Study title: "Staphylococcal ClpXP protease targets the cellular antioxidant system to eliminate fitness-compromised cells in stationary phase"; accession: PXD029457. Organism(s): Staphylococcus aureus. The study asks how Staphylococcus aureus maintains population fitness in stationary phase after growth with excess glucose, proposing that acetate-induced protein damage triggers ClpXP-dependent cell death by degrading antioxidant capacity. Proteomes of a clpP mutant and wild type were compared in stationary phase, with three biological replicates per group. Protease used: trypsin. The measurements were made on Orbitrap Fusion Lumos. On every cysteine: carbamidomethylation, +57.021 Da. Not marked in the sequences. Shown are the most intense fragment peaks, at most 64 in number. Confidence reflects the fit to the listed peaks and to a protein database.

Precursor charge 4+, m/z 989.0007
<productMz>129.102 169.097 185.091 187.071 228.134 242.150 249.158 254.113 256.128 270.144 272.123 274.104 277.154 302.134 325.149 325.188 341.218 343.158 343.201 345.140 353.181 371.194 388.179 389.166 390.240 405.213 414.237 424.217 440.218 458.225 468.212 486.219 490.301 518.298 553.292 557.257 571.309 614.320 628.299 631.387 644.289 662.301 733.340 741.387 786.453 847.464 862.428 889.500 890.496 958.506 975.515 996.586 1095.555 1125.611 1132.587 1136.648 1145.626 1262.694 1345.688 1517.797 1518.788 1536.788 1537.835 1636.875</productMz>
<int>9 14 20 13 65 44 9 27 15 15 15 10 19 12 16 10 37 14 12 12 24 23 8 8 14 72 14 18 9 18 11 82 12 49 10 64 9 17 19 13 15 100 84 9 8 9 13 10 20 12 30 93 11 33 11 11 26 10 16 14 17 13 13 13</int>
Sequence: LSSIM(ox)GLNATFIFTHDSIAVGEDGPTHEPIEQLAGLR, 60%
Observed mass: 3951.974 Da
Marked peaks: 270.144 b3-H2O, 786.453 y7, 996.586 y9, 1125.611 y10, 1262.694 y11, 1517.797 y14, 1518.788 y14+i